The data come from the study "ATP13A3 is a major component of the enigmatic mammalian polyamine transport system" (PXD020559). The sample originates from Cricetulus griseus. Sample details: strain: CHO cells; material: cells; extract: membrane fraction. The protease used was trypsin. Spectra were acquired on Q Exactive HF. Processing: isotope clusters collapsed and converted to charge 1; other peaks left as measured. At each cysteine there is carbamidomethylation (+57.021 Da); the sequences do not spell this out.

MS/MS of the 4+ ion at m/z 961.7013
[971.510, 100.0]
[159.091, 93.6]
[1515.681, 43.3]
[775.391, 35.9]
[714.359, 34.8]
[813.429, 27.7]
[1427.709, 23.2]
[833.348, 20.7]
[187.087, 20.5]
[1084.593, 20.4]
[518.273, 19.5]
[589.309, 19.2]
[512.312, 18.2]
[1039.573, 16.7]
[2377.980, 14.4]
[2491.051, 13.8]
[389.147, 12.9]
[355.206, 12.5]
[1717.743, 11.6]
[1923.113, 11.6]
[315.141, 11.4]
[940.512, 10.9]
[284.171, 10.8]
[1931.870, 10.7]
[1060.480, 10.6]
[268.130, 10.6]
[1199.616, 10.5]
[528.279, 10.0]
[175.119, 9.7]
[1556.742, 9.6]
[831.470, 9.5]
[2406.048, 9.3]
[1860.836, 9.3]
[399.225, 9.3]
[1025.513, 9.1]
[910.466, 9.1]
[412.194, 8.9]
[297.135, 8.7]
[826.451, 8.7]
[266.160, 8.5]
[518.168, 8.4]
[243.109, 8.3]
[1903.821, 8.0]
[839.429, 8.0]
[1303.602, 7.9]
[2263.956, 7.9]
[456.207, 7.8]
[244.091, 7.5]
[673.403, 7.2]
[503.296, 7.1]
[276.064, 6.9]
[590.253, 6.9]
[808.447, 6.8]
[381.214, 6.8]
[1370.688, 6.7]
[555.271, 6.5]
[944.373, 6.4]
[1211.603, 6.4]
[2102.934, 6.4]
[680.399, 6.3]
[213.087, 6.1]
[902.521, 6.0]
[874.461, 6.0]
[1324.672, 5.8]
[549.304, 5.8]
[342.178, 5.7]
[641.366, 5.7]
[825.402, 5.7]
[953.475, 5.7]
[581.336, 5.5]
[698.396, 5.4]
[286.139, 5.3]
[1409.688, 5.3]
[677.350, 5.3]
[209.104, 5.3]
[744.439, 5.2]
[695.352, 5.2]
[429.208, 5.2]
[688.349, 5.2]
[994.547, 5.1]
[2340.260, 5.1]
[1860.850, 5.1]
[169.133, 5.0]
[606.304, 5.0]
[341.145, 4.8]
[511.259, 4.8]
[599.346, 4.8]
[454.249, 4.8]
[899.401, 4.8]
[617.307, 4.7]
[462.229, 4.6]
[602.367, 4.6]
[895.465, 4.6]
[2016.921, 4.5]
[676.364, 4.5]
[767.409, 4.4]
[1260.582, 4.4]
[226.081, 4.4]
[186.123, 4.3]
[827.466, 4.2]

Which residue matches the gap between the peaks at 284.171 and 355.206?
The distance between the peaks is 71.035, which fits the residue mass of alanine (A), 71.037.

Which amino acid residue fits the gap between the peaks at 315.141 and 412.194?
The interval measures 97.053 and matches proline (P), residue mass 97.053.

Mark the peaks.
971.510	y(8)
159.091	W immonium
775.391	y(6)
714.359	y(13) 2+
1427.709	y(13)
1084.593	y(9)
518.273	y(4)
589.309	y(5)
512.312	int(PSTLL)
2377.980	y(22)
2491.051	y(23)
389.147	int(IDC)
355.206	y(3)
315.141	b(3)
284.171	y(2)
1931.870	y(18)
268.130	int(PST-H2O)
1199.616	y(10)
1556.742	y(14)
1860.836	y(17)
399.225	int(PSTL)
412.194	b(4)
297.135	b(3)-H2O
826.451	b(8)
266.160	y(2)-H2O
243.109	int(QN)
244.091	int(EGG)
276.064	int(DC)
808.447	b(8)-H2O
1370.688	y(12)
2102.934	y(20)
874.461	y(7)
342.178	int(VQN)
286.139	int(PST)
1409.688	y(13)-H2O
209.104	int(AH)
695.352	b(7)-H2O
429.208	int(SVQN)
688.349	int(PVWAYA)
994.547	b(10)-H2O
617.307	int(PVWAY)
895.465	b(9)-H2O
226.081	int(EGG-H2O)

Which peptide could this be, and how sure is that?
- GAWPSTLLSVQNVIDCGNAGSCEGGNDLPVWAYAHK (prob. 0.99)

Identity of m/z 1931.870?
The peak at m/z 1931.870 belongs to y(18), i.e. the last 18 residues (AGSCEGGNDLPVWAYAHK), charge 1+.

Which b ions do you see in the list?
b3, b4 and b8.